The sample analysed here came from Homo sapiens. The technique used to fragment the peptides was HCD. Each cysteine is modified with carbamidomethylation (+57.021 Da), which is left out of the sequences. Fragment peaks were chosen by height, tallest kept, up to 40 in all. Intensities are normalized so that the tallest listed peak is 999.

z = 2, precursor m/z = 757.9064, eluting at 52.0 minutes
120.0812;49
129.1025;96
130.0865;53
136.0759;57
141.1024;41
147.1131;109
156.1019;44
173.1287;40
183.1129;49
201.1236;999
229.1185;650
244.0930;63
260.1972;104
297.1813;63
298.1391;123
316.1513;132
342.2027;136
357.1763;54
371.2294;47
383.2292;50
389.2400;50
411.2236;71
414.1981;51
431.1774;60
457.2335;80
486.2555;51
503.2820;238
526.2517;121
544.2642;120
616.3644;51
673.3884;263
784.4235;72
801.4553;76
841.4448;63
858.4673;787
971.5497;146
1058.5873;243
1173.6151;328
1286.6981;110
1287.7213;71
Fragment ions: {"y1-H2O": 129.1025, "y1-NH3": 130.0865, "y1": 147.1131, "a2": 201.1236, "b2": 229.1185, "internal NE": 244.0930, "y2": 260.1972, "internal LDS-H2O": 298.1391, "internal LDS": 316.1513, "b3": 342.2027, "internal INE": 357.1763, "y3-H2O": 371.2294, "y3": 389.2400, "internal GINE": 414.1981, "b4": 457.2335, "y4-NH3": 486.2555, "y4": 503.2820, "b5-H2O": 526.2517, "b5": 544.2642, "y5": 616.3644, "y6": 673.3884, "y7-NH3": 784.4235, "y7": 801.4553, "y8-NH3": 841.4448, "y8": 858.4673, "y9": 971.5497, "y10": 1058.5873, "y11": 1173.6151, "y12": 1286.6981}
Candidate: DILDSLGQGINELK (99%)
Formula: C65H111N17O24; Theoretical neutral mass: 1513.7988 Da; Mass error: -0.4 ppm; Share of listed intensity explained: 90%; Cleavages seen: 12 of 13